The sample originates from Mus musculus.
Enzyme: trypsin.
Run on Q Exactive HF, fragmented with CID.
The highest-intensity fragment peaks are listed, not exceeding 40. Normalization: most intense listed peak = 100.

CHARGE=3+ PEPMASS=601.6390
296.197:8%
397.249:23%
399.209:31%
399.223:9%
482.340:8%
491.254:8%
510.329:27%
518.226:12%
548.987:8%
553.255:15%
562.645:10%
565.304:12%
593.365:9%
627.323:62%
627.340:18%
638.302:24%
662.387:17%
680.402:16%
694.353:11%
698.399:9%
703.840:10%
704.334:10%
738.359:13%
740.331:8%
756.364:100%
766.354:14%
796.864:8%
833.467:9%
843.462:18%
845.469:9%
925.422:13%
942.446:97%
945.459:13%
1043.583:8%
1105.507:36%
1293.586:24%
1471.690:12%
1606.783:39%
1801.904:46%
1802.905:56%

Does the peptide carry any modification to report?
Negative.

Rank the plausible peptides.
PVVTLTSYWEDISHR
Reliability: 99%

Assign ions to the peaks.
{"y3": 399.209, "y5": 627.323, "y6": 756.364, "y7": 942.446, "y8": 1105.507, "y8++": 553.255, "y10": 1293.586, "y11++": 703.840, "y13": 1606.783, "b3": 296.197, "b4": 397.249, "b5": 510.329, "b7": 698.399, "y6-H2O": 738.359, "y7-NH3": 925.422, "b6-H2O": 593.365, "b7-H2O": 680.402, "b8-H2O": 843.462, "parent": 1802.905}